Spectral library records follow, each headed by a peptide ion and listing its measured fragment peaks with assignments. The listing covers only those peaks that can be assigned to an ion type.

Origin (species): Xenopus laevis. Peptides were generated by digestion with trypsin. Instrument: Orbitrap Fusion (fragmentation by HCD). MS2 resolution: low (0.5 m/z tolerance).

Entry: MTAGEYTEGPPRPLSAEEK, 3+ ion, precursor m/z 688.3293
<peaks>
129.10, 26 = y1-18
136.04, 13 = Y immonium
147.07, 22 = y1
205.14, 41 = a2
215.05, 24 = b2-18
233.06, 19 = b2
258.12, 33 = y2-18
286.09, 19 = b3-18
510.24, 18 = b10-18^2
562.17, 13 = y10^2
587.32, 12 = y16^3
591.07, 24 = y11^2
655.53, 18 = y12^2
705.84, 30 = y13^2
787.51, 64 = y14^2
852.28, 20 = y15^2
880.58, 85 = y16^2
916.10, 100 = y17^2
966.53, 49 = y18^2
1037.41, 51 = b10
1123.64, 15 = y10
1180.56, 25 = y11
1181.63, 13 = y11 isotope
1410.67, 12 = y13
</peaks>
Match probability: 99%

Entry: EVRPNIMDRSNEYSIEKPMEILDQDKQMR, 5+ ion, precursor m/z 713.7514
<peaks>
136.05, 54 = Y immonium
175.06, 22 = y1
201.18, 23 = a2
229.08, 20 = b2
403.37, 26 = y6^2
460.94, 24 = y7^2
517.29, 20 = y8^2
562.26, 23 = y4
638.61, 31 = y10^2
677.28, 30 = y5
721.59, 45 = b12^2
752.53, 94 = y12^2
846.60, 80 = b14^2
903.09, 59 = b15^2
920.38, 34 = y7
967.66, 100 = b16^2
1031.73, 41 = b17^2
</peaks>
Match probability: 99%

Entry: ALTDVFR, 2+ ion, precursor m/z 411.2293
<peaks>
157.12, 100 = a2
175.09, 32 = y1
185.07, 19 = b2
305.15, 21 = y2-17
322.18, 13 = y2
404.27, 3 = y3-17
421.18, 63 = y3
422.19, 22 = y3 isotope
519.18, 3 = y4-17
536.24, 24 = y4
537.24, 11 = y4 isotope
620.24, 4 = y5-17
637.22, 73 = y5
647.26, 20 = b6
648.18, 11 = b6 isotope
732.38, 5 = y6-18
</peaks>
Match probability: 99%